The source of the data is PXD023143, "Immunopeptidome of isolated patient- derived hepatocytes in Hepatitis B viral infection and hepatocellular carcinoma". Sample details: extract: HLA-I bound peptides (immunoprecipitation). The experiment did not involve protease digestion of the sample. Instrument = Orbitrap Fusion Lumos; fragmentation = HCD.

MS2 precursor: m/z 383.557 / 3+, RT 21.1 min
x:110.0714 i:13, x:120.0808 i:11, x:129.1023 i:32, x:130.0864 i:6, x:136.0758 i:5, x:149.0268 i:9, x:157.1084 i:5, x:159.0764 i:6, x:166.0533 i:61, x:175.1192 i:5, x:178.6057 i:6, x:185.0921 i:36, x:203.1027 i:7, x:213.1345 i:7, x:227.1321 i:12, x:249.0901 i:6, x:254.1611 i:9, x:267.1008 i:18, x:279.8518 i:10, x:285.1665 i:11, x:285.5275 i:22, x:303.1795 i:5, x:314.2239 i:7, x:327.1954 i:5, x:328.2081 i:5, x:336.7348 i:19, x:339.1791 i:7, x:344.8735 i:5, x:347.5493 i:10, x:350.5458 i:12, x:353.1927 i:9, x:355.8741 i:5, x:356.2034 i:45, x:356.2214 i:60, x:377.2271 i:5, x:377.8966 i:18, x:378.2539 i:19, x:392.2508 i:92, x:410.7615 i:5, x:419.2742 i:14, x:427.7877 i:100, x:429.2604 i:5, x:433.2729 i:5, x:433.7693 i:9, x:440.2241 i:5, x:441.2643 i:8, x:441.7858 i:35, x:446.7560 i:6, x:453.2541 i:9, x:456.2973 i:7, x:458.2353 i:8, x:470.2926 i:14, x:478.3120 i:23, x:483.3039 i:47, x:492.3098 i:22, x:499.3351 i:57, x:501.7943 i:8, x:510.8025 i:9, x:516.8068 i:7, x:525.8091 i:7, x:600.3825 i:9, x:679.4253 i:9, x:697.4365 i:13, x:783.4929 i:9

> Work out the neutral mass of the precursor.
The calculation (m/z − 1.00728) × 3 returns 1147.649 Da.

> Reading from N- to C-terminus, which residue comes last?
It is methionine (M).

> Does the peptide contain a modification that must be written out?
Yes, it bears oxidation on M9.

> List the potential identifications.
RRKTLQVTM[Oxidation] 99%

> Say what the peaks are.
[(392.25, "b6++"), (166.05, "y1+"), (499.34, "int RKTL"), (483.30, "b8-H2O++"), (441.79, "b7++"), (492.31, "b8++"), (267.10, "y2+"), (783.49, "b6+"), (203.10, "y2-CH4SO+"), (249.09, "y2-H2O+"), (433.27, "b7-NH3++"), (157.11, "b2++")]